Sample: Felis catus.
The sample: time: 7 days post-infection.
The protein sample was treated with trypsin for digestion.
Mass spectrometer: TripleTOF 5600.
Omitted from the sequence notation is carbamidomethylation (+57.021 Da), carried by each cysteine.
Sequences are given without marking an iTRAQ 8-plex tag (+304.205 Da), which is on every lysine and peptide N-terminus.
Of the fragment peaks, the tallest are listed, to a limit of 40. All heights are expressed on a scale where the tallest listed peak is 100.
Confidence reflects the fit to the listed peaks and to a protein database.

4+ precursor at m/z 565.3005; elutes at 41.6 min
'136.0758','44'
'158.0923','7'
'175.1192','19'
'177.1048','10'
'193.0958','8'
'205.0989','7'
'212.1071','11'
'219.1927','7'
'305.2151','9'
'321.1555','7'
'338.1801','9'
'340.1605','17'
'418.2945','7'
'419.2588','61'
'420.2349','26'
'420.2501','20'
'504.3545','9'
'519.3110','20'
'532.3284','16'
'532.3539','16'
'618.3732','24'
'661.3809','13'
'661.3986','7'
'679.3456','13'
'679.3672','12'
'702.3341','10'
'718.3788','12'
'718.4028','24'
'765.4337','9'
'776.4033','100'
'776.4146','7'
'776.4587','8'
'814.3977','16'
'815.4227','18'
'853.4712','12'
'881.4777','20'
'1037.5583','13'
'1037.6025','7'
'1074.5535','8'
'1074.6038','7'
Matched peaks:
136.0758,Imm-Y
158.0923,y1-17
175.1192,y1
205.0989,int(GF)
321.1555,y2-17
338.1801,y2
340.1605,int(PNQ)
419.2588,b1
504.3545,a2
661.3809,b3
679.3456,y5
718.4028,b4
776.4033,y6
853.4712,a5
881.4777,b5
1037.5583,b7
1074.5535,y9
Hits:
1. NLEGYVGFANLPNQVYR	secure
Monoisotopic mass: 2257.1798 Da
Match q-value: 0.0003
Order not shown by the fragments: L2-E3, V6-G7, A9-L11, N13-V15